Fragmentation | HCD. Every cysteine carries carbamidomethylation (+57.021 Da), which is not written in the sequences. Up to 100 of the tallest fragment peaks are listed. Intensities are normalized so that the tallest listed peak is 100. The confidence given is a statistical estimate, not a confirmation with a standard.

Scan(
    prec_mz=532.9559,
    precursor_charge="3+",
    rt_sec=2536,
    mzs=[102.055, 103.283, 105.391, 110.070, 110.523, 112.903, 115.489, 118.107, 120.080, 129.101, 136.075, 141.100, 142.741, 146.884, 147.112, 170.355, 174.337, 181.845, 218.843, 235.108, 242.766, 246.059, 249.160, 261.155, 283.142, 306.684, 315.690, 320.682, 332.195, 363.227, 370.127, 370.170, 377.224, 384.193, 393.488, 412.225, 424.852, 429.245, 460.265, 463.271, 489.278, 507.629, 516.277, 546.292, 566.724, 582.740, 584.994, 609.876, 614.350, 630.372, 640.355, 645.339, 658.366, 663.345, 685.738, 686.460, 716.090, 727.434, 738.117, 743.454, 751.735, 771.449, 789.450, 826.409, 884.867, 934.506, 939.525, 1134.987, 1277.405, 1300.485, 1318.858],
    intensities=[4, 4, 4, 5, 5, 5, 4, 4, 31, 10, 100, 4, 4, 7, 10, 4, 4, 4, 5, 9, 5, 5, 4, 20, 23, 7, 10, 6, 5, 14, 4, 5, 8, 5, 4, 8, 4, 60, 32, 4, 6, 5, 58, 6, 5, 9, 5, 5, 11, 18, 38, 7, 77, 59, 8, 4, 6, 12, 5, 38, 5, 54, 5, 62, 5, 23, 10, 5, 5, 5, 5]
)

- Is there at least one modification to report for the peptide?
  None.

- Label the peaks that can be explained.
  b2-NH3(2+) 120.080
y1-H2O 129.101
immonium Y 136.075
y1 147.112
internal-FS 235.108
y2 261.155
b6-H2O(2+) 320.682
y3 332.195
internal-SPAN 370.170
b7-H2O(2+) 377.224
y4 429.245
b4 460.265
y5 516.277
a6 630.372
b6-H2O 640.355
y6-H2O 645.339
b6 658.366
y6 663.345
a7 743.454
b7 771.449
y7 826.409
b8 934.506

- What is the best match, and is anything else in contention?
  VRGFPTIYFSPANK
P(correct): 99%